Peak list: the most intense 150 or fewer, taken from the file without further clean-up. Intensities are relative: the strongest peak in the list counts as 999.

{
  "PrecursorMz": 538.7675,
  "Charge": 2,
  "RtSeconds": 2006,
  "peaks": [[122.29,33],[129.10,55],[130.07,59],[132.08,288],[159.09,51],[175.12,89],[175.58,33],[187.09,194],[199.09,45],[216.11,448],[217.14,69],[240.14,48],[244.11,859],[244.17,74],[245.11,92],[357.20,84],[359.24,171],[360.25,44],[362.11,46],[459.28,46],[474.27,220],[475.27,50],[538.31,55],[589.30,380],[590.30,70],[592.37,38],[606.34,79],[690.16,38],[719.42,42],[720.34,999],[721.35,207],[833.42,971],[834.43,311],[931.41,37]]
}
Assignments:
y1: 175.12
y3: 359.24
y4: 474.27
y5: 589.30
y6: 720.34
y7: 833.42
b2: 244.11
b3: 357.20
a2: 216.11
int MDD: 362.11
imm. W: 159.09
b2 M+1: 245.11
y3 M+1: 360.25
y5 M+1: 590.30
y6 M+1: 721.35
y7 M+1: 834.43
Sequences that fit:
* GWLMDDLAR [0.99]
Modified residues: none | Formula: C47H73N13O14S | Calculated monoisotopic mass: 1075.5121 Da | Mass error: +7.8 ppm | Explained intensity: 80% | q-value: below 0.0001 | Protein match: Glycosyltransferase family 1 protein (C3Y92_12080, A0A4P6HRJ3) | Stretches of unproven order: G1-W2, L7-A8

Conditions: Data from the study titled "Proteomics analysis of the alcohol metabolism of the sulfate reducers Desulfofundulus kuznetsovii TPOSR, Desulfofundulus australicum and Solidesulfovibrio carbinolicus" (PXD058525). Sample details: material: cells; genotype: wild type; treatment: electron donor: ethanol; dose: 20 mM; medium: sulfate basal medium with cobalt and vitamin B12; time: mid-exponential phase. Digest: trypsin. Note that the data were acquired on Orbitrap Exploris 480 with HCD fragmentation.